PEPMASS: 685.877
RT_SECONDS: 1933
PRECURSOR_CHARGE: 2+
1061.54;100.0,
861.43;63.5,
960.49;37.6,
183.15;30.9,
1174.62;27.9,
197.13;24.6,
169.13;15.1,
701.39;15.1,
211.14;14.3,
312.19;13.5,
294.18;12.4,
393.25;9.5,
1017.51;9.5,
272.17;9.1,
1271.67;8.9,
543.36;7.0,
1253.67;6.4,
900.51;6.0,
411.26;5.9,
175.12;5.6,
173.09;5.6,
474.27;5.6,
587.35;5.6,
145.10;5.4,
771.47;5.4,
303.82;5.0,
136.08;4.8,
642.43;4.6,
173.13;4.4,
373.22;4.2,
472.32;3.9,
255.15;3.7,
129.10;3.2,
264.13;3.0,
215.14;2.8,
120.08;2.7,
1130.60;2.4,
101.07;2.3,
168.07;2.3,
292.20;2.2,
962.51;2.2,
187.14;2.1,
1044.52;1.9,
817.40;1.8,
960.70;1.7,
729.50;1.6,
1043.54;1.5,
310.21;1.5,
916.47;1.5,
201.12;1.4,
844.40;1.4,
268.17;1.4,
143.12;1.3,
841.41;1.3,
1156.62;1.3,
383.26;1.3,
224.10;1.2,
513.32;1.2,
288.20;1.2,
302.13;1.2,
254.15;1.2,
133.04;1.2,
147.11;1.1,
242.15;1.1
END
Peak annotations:
m/z 175.12: y1
m/z 272.17: y2
m/z 373.22: y3
m/z 474.27: y4
m/z 587.35: y5
m/z 701.39: y6
m/z 861.43: y7
m/z 960.49: y8
m/z 1061.54: y9
m/z 1174.62: y10
m/z 1271.67: y11
m/z 197.13: b2
m/z 310.21: b3
m/z 411.26: b4
m/z 255.15: y2-17
m/z 844.40: y7-17
m/z 1043.54: y9-18
m/z 1044.52: y9-17
m/z 1156.62: y10-18
m/z 1253.67: y11-18
m/z 292.20: b3-18
m/z 393.25: b4-18
m/z 169.13: a2
m/z 383.26: a4
m/z 173.13: internal TV-28
m/z 183.15: internal PI-28
m/z 187.14: internal IT-28
m/z 201.12: internal TV
m/z 211.14: internal PI
m/z 215.14: internal IT
m/z 294.18: internal PIT-18
m/z 312.19: internal PIT
m/z 133.04: immonium C(cam)
Best candidate: VPITVC(+57.02)NLTTPR
Estimated confidence: very high, 99%
Mods: carbamidomethylation on C6
Elemental formula: C59H103N17O18S
Cleavages seen: 11 of 11
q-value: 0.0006
Protein: Ear6 protein (Ear6, Q923L7)
Order taken from the database: none

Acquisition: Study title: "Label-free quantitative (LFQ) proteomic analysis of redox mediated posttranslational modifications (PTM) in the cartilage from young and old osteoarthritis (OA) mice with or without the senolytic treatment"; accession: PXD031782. Organism: Mus musculus. Recorded for this sample: strain: C57BL/6; material: knee joint cartilage; health: osteoarthritis (anterior cruciate ligament transection). Digestion was done with trypsin. Data were collected on Q Exactive HF.